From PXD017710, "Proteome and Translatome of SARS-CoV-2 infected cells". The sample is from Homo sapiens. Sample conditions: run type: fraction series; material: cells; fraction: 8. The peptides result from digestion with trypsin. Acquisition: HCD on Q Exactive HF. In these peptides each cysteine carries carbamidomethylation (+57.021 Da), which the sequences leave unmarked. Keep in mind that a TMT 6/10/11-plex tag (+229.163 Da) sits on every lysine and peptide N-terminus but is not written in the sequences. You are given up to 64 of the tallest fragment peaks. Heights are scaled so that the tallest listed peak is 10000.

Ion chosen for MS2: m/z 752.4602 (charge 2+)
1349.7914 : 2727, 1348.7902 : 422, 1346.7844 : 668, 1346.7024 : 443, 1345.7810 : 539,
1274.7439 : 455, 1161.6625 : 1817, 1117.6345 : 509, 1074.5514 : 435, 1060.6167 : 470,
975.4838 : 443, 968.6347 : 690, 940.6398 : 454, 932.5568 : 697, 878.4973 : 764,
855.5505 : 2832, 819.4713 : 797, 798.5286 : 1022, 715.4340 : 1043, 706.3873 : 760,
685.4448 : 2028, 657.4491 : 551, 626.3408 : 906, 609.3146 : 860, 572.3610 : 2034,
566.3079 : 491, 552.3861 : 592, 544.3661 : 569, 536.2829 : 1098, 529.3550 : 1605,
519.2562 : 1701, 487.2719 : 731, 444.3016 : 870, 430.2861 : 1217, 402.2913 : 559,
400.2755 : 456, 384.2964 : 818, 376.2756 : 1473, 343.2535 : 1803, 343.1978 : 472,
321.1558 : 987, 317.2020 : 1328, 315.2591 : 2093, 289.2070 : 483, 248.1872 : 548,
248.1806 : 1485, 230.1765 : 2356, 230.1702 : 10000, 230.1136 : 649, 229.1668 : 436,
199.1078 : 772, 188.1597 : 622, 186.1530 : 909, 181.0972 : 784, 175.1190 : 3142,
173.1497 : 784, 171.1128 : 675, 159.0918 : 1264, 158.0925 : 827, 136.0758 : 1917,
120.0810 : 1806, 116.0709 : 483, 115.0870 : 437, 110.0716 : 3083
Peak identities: [(175.12, "y1+"), (536.28, "y4+"), (706.39, "y6+"), (819.47, "y7+"), (932.56, "y8+"), (1060.62, "y9+"), (1161.66, "y10+"), (343.25, "b1+"), (444.30, "b2+"), (572.36, "b3+"), (685.44, "b4+"), (798.53, "b5+"), (855.55, "b6+"), (968.63, "b7+"), (158.09, "y1-NH3+"), (321.16, "y2-NH3+"), (519.26, "y4-NH3+"), (315.26, "a1+"), (544.37, "a3+"), (657.45, "a4+"), (940.64, "a7+"), (343.20, "TQL internal"), (136.08, "immonium Y"), (230.17, "intact tag")]
Sequence: ITQLLGLPTYR (confidence 99%)
Modified residues: only the fixed ones
Formula: C67[13C]4H119N16[15N]O18
Precursor mass error: +2.3 ppm
Explained intensity: 52%
Bond coverage: 8 of 10
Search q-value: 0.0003
Probably co-isolated: SIVWYPPWAR, 2+, precursor 752.42. Ions: b2+ 430.29, b3+ 529.36, y5+ 626.34, b4+ 715.43, b5+ 878.50, y7+ 975.48, y8+ 1074.55